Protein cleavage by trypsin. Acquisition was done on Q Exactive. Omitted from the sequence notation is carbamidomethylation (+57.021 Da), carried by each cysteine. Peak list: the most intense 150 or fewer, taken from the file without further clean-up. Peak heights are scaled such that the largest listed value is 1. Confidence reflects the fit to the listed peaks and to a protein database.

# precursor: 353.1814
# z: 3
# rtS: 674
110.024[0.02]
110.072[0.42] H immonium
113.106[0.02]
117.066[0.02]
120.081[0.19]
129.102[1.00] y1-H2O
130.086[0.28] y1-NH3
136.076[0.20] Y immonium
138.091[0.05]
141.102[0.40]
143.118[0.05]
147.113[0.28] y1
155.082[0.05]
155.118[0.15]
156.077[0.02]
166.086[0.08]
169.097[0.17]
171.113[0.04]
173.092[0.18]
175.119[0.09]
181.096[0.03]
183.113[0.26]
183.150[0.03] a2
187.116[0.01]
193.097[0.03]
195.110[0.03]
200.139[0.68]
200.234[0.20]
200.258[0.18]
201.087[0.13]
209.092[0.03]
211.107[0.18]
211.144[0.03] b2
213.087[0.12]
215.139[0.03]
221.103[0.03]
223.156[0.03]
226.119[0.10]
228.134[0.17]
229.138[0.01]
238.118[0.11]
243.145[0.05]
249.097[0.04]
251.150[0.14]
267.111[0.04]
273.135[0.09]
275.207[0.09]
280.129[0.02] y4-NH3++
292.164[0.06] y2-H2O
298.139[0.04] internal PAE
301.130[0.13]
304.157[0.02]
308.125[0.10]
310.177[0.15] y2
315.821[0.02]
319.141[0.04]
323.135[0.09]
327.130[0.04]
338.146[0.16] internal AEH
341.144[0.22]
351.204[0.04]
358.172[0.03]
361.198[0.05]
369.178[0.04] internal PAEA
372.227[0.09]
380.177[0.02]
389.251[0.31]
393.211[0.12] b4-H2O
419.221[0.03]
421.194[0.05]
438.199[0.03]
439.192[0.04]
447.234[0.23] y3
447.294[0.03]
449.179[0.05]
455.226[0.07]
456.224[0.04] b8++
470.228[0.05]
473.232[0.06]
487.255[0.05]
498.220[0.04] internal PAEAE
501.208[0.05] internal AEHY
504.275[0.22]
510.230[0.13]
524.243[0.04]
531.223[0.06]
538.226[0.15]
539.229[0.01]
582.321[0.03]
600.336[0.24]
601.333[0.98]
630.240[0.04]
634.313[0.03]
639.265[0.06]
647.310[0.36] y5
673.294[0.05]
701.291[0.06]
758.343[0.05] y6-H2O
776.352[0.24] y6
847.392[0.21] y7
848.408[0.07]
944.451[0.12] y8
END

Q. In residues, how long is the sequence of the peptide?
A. Length: 9 residues.

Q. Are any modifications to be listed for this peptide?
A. No reportable modification.

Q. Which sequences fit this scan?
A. LPAEAEHYK - firm

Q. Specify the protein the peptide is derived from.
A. Flotillin-2 isoform X1 (726243, A0A7M7GX08), residues 288 to 296.

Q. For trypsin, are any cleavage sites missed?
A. None were missed.

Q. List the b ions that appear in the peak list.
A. b2 and b8.